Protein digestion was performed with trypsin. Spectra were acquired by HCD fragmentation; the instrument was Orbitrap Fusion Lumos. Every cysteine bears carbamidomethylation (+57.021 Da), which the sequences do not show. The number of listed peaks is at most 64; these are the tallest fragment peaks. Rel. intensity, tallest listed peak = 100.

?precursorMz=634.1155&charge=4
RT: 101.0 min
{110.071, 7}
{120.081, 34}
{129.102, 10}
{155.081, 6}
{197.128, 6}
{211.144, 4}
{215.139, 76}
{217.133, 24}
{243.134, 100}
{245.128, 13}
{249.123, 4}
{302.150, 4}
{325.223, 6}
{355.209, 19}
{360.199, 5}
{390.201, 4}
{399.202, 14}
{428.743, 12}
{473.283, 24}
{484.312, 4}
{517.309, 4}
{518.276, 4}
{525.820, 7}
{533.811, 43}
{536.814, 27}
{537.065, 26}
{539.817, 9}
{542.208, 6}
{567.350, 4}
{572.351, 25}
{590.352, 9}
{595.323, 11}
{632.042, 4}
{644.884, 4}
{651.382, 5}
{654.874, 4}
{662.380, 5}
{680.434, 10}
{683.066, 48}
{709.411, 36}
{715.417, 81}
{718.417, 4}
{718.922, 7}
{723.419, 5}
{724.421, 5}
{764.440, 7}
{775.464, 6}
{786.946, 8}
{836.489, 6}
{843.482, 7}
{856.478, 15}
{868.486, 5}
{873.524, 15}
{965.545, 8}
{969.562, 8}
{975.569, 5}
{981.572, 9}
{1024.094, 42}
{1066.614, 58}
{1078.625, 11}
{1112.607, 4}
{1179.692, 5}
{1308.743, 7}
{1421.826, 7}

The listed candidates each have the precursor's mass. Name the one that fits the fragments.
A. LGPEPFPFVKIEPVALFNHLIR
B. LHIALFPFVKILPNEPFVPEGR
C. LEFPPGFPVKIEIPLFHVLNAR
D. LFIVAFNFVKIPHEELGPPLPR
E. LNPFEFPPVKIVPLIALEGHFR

Final answer: C, LEFPPGFPVKIEIPLFHVLNAR.

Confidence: 0.99
Peaks accounted for: 110.07 (Imm-H) | 120.08 (Imm-F) | 155.08 (int. PG) | 197.13 (int. PV) | 211.14 (int. IP) | 215.14 (a(2)) | 217.13 (int. FP-28) | 243.13 (b(2)) | 245.13 (int. FP) | 302.15 (int. PGF) | 325.22 (int. PVK) | 355.21 (y(6)^2) | 360.20 (y(3)) | 390.20 (b(3)) | 399.20 (int. FPPG) | 428.74 (y(7)^2) | 473.28 (y(4)) | 484.31 (int. KIEI) | 517.31 (y(13)^3) | 533.81 (y(9)^2) | 536.81 (y(19)^4) | 537.07 (y(19)^4 M+1) | 567.35 (int. PVKIE) | 572.35 (y(5)) | 590.35 (y(10)^2) | 595.32 (int. PPGFPV) | 654.87 (y(11)^2) | 680.43 (int. PVKIEI) | 683.07 (y(18)^3) | 709.41 (y(6)) | 715.42 (y(19)^3) | 764.44 (y(20)^3) | 775.46 (y(13)^2) | 856.48 (y(7)) | 873.52 (y(15)^2) | 969.56 (y(8)) | 975.57 (y(17)^2) | 1024.09 (y(18)^2) | 1066.61 (y(9)) | 1078.63 (b(19)-18^2) | 1112.61 (b(10)) | 1179.69 (y(10)) | 1308.74 (y(11)) | 1421.83 (y(12))